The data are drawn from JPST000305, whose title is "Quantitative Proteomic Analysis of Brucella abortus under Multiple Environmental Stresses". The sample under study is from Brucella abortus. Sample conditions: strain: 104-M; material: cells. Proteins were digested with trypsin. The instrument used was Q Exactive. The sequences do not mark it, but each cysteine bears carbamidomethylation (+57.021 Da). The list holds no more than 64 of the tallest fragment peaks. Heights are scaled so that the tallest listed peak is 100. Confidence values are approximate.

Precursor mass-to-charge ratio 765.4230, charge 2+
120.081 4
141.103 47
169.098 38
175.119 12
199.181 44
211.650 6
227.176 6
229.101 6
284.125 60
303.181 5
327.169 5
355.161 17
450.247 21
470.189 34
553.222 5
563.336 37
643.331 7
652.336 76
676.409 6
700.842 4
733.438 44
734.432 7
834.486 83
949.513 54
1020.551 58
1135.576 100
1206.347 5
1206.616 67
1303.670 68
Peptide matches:
* LLPADADTGILFQR (near certain)
Modifications: none | Calculated mass: 1528.8249 Da | Precursor mass error: +4.2 ppm | Matched intensity: 95% | Bond coverage: 11 of 13 | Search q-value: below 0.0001 | Protein: UDP-3-O-acyl-N-acetylglucosamine deacetylase (lpxC, Q57C85) | Taxon: Brucella abortus | Measured neutral mass: 1528.831 Da
Fragment annotation: 120.081 (immonium F) | 141.103 (int PA-CO) | 169.098 (int PA) | 175.119 (y1) | 199.181 (a2) | 227.176 (b2) | 284.125 (int PAD) | 303.181 (y2) | 355.161 (int PADA) | 450.247 (y3) | 470.189 (int PADAD) | 563.336 (y4) | 643.331 (y12-H2O++) | 652.336 (y12++) | 733.438 (y6) | 834.486 (y7) | 949.513 (y8) | 1020.551 (y9) | 1135.576 (y10) | 1206.616 (y11) | 1303.670 (y12)